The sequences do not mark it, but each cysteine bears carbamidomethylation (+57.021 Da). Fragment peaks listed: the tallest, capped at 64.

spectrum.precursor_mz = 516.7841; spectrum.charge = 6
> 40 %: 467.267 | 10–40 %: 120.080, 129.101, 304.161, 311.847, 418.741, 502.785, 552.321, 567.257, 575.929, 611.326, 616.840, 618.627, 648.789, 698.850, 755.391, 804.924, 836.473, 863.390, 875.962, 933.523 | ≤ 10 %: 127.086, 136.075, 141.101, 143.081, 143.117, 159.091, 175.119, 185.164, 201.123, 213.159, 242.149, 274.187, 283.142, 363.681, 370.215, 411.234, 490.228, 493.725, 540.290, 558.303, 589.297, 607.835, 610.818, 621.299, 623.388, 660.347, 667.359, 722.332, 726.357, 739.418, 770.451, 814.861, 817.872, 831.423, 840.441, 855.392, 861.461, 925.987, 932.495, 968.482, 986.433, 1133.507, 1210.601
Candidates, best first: {"AAVLWELHKPFTIEDIEVAPPKAHEVR": 0.99}
Chemical formula: C144H223N37O39 | Calculated monoisotopic mass: 3094.6604 Da | Backbone bonds with an ion: 13 of 26 | Protein's organism: Mus musculus | Order taken from the database: L4-D15, H24-E25
Identified fragments: y8++ = 467.27, b15++ = 875.96, y7++ = 418.74, y7 = 836.47, y9++ = 502.79, y10++ = 552.32, Imm-F = 120.08, y5 = 611.33, y11++ = 616.84, y8 = 933.52, y8+++ = 311.85, y2 = 274.19, b2 = 143.08, y11-H2O++ = 607.84, y6 = 739.42, b3 = 242.15, PPKAHE internal = 660.35, Imm-W = 159.09, y4 = 540.29, y1 = 175.12, y6++ = 370.22, b16++ = 932.50
Likely interfering peptide: VLKPGGAFYFMEHVADER (4+), giving b2 = 213.16, y2 = 304.16, y4 = 490.23, y5 = 589.30, b7 = 623.39, y6 = 726.36, b8 = 770.45, y7 = 855.39, y8 = 986.43, y9 = 1133.51

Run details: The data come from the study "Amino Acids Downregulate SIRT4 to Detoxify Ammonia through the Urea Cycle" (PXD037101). Source organism: Mus musculus. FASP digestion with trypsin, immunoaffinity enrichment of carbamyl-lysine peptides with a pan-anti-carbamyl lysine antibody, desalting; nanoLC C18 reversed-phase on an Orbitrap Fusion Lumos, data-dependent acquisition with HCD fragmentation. The sample: material: liver; extract: carbamyl-lysine peptide immunoenrichment. Enzyme used for proteolysis: trypsin. Acquisition details: instrument Orbitrap Fusion Lumos, fragmentation HCD.